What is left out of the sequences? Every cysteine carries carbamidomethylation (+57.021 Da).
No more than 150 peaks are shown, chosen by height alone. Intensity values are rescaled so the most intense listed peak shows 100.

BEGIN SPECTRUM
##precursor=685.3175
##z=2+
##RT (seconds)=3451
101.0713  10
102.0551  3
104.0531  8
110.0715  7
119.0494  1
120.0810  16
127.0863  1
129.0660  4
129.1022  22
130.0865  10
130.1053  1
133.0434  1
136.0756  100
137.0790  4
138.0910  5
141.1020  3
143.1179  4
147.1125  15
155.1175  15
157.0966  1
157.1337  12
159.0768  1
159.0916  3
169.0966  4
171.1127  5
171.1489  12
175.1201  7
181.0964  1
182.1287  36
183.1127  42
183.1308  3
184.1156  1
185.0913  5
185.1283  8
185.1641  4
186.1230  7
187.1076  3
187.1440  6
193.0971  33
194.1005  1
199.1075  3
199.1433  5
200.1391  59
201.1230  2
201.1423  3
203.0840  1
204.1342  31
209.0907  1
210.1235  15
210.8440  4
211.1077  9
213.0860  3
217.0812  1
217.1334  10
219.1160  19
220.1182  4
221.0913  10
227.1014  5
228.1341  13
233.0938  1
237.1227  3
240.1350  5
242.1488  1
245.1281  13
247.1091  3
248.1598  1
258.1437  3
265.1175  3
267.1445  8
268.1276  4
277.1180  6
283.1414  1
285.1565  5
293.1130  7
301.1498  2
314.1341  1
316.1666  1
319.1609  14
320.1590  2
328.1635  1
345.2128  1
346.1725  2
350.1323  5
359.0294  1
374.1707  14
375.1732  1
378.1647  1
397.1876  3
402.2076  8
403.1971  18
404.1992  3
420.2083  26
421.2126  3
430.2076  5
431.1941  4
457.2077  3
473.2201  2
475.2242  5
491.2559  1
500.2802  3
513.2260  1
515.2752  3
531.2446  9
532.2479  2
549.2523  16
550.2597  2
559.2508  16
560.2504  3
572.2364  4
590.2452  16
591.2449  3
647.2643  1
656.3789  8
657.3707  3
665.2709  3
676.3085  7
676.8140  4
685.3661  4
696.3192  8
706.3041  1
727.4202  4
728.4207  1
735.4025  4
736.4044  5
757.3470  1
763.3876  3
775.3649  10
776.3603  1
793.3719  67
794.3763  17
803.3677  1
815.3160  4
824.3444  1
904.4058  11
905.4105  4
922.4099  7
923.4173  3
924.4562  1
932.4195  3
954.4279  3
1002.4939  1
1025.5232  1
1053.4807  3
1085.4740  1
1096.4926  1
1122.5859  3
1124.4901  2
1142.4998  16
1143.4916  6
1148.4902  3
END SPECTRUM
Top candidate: QVGYEPFETDGK
Estimated confidence: near certain
Modifications: none
Theoretical neutral mass: 1368.6198 Da
Mass error: +0.5 ppm
Explained intensity: 66%
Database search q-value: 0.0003
Residues the ladder does not order: Q1-V2
Annotated peaks: 147.11 -> y1, 204.13 -> y2, 319.16 -> y3, 420.21 -> y4, 549.25 -> y5, 696.32 -> y6, 793.37 -> y7, 397.19 -> y7^2+, 922.41 -> y8, 1085.47 -> y9, 1142.50 -> y10, 228.13 -> b2, 285.16 -> b3, 129.10 -> y1-18, 130.09 -> y1-17, 186.12 -> y2-18, 187.11 -> y2-17, 301.15 -> y3-18, 531.24 -> y5-18, 775.36 -> y7-18, 904.41 -> y8-18, 1124.49 -> y10-18, 210.12 -> b2-18, 211.11 -> b2-17, 267.14 -> b3-18, 268.13 -> b3-17, 430.21 -> b4-18, 431.19 -> b4-17, 559.25 -> b5-18, 803.37 -> b7-18, 932.42 -> b8-18, 1148.49 -> b10-18, 101.07 -> a1, 200.14 -> a2, 676.31 -> parent-18^2+, 157.10 -> int. VG, 193.10 -> int. GY-28, 199.11 -> int. EP-28, 209.09 -> int. EP-18, 217.08 -> int. TD, 217.13 -> int. PF-28, 221.09 -> int. GY, 227.10 -> int. EP, 245.13 -> int. PF, 265.12 -> int. YE-28, 277.12 -> int. FE, 293.11 -> int. YE, 320.16 -> int. VGY, 350.13 -> int. GYE, 374.17 -> int. EPF, 378.16 -> int. FET, 590.25 -> int. PFETD, 647.26 -> int. PFETDG, 102.06 -> immonium E, 120.08 -> immonium F, 136.08 -> immonium Y, 130.11 -> y1-18 M+1, 137.08 -> immonium Y M+1, 194.10 -> int. GY-28 M+1, 201.14 -> a2 M+1, 375.17 -> int. EPF M+1, 421.21 -> y4 M+1, 532.25 -> y5-18 M+1, 550.26 -> y5 M+1, 560.25 -> b5-18 M+1, 591.24 -> int. PFETD M+1, 676.81 -> parent-18^2+ M+1, 794.38 -> y7 M+1, 905.41 -> y8-18 M+1, 923.42 -> y8 M+1

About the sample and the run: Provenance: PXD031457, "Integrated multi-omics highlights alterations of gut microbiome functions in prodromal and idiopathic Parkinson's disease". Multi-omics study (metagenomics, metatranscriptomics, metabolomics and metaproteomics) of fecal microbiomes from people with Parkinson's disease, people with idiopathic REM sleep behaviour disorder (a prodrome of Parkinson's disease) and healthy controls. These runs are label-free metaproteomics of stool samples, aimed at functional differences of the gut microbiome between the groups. Experimental condition: organism: human gut metagenome; material: feces. Peptides were produced with trypsin as the protease. These spectra were measured on Q Exactive HF.